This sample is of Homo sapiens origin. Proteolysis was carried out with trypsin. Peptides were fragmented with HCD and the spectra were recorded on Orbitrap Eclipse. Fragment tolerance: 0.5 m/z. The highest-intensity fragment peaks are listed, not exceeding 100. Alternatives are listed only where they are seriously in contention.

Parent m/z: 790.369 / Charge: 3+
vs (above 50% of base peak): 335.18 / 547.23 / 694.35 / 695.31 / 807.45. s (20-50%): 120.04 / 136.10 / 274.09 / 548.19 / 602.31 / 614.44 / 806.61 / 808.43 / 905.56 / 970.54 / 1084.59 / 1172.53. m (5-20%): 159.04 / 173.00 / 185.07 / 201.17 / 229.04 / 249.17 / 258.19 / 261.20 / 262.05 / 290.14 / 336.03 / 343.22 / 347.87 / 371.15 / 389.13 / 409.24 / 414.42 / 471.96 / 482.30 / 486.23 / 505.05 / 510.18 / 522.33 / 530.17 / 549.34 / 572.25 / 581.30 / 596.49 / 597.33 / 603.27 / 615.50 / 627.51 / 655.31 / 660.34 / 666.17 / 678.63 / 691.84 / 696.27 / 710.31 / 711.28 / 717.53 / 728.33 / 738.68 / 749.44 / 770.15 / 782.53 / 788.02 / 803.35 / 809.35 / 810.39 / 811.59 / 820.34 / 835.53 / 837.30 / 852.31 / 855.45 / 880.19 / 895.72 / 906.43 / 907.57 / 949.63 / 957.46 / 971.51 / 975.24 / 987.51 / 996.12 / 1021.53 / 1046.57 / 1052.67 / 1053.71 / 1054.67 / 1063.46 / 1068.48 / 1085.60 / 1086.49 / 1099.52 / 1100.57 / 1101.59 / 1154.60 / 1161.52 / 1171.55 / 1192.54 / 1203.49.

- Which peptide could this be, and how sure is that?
  SLGIENPVC[Carbamidomethyl]EVSNYLFPDC[Carbamidomethyl]R
Reliability: secure, 99%

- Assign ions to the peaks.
    120.04 imm(F)
  136.10 imm(Y)
  201.17 b2
  258.19 b3
  335.18 y2
  347.87 y5++
  482.30 b5-H2O
  547.23 y4
  548.19 y4 M+1
  597.33 b6-NH3
  614.44 b6
  615.50 b6 M+1
  694.35 y5
  807.45 y6
  808.43 y6 M+1
  970.54 y7 or b9
  1084.59 y8
  1085.60 y8 M+1
  1099.52 b10
  1154.60 y9-NH3
  1171.55 y9

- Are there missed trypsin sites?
  No site was missed.

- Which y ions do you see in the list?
  y2, y4, y5, y6, y8 and y9.